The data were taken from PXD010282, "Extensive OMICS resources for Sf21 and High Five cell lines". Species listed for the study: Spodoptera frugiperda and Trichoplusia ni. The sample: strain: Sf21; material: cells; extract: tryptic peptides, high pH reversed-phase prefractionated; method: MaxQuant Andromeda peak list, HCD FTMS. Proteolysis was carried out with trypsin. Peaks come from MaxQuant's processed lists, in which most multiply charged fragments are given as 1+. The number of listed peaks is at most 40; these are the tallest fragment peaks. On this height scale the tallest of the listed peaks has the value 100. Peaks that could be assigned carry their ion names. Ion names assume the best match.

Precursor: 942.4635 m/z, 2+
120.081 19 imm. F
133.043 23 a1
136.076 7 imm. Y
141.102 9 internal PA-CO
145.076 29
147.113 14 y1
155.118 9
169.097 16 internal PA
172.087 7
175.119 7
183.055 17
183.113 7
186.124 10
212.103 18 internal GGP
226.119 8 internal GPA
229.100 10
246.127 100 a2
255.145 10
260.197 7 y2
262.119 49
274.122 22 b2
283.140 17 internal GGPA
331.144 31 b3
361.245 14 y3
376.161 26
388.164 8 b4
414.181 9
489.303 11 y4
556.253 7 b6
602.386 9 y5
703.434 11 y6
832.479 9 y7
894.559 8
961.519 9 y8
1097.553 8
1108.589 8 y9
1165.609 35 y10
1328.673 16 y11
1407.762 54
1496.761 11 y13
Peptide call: C(+57.02)LGGPAYGFEETLQTIK
Reliability: 99%
Not ruled out: -
Molecular formula: C84H130N20O27S
Precursor error: -0.6 ppm
Intensity explained: 63%
Bonds covered: 14 of 16
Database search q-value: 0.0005
Neutral mass: 1882.912 Da
Order not shown by the fragments: C1-L2, P5-A6